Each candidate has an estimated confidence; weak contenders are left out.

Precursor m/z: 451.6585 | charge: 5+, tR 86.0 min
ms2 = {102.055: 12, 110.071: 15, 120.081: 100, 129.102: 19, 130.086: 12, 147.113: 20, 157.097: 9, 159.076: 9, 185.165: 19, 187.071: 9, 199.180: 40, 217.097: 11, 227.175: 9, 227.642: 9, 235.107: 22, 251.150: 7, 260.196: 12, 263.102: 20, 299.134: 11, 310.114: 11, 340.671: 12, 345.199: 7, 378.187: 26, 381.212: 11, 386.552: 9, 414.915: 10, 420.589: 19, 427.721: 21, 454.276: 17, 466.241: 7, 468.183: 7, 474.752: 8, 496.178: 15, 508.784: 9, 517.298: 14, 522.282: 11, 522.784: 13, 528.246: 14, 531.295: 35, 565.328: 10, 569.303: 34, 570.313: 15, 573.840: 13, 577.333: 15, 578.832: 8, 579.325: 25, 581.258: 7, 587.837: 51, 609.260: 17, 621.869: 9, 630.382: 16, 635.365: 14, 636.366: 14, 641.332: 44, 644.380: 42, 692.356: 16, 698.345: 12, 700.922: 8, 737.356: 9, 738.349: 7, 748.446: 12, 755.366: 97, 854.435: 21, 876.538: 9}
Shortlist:
1. IIHRDIKPSNLLVGEDGHIK 0.99
Modifications: none
Monoisotopic mass: 2253.2593 Da
Error: -1.4 ppm
Intensity explained: 53%
Bond coverage: 13 of 19
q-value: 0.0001
Measured neutral mass: 2253.256 Da
Residues whose order the peaks leave open: H3-D5, P8-N10, G17-H18
Peak labels:
147.113,y1
260.196,y2
454.276,y4
227.642,y4(2+)
569.303,y5
698.345,y6
755.366,y7
378.187,y7(2+)
854.435,y8
427.721,y8(2+)
227.175,b2
635.365,b5
748.446,b6
876.538,b7
587.837,b10(2+)
644.380,b11(2+)
700.922,b12(2+)
129.102,y1-H2O
130.086,y1-NH3
340.671,y6-H2O(2+)
737.356,y7-H2O
578.832,b10-H2O(2+)
579.325,b10-NH3(2+)
199.180,a2
157.097,int VG
159.076,int GE-CO
187.071,int GE
251.150,int IH
299.134,int PSN
310.114,int DGH
102.055,Imm-E
110.071,Imm-H

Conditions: The sample derives from Homo sapiens. Sample details: material: brain; extract: sarkosyl-insoluble fraction; method: label-free LC-MS/MS, Q Exactive Plus. The peptides result from digestion with trypsin. Acquired with HCD fragmentation.